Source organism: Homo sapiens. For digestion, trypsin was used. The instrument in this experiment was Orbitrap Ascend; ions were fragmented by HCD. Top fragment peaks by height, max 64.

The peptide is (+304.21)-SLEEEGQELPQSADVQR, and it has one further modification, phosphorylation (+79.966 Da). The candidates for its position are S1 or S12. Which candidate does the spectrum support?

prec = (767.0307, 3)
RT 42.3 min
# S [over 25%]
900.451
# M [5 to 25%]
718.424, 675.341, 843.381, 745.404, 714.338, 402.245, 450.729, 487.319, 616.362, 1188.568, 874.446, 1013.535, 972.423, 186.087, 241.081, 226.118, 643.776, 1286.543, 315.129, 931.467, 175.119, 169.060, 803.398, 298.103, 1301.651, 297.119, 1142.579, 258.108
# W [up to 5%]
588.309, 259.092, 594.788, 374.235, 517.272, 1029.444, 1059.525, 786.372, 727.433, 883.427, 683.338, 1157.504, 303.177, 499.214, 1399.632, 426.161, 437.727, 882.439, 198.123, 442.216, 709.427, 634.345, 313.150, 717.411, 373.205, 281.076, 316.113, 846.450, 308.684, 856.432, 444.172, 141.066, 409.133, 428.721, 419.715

ion(s): y6 at 675.341, b4 at 843.381 and y8 at 900.451 | fits: S1 | does not fit: S12. Position of the modification: S1. Written out: (+304.21)-S(+79.97)LEEEGQELPQSADVQR.

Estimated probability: 0.99
Peak annotations:
ion	m/z
y1	175.12
internal-GQ	186.09
internal-PQ-CO	198.12
internal-PQ	226.12
internal-EE-H2O	241.08
internal-QE	258.11
internal-EE	259.09
internal-EGQ-H2O	297.12
internal-EEG-H2O	298.10
y2	303.18
internal-PQS	313.15
internal-EGQ	315.13
internal-EEG	316.11
y3	402.25
y8-NH3^2+	442.22
internal-EEGQ	444.17
y8^2+	450.73
b2-H3PO4	487.32
internal-PQSAD	499.21
y4	517.27
y5	588.31
b3-H3PO4	616.36
y6	675.34
b3	714.34
b4-H3PO4	745.40
y7-NH3	786.37
y7	803.40
b4	843.38
b5-H3PO4	874.45
y8-H2O	882.44
y8-NH3	883.43
y8	900.45
b6-H3PO4	931.47
b5	972.42
y9	1013.54
b6	1029.44
b7-H3PO4	1059.53
y10	1142.58
b7	1157.50
b8-H3PO4	1188.57
b8	1286.54
b9-H3PO4	1301.65
b9	1399.63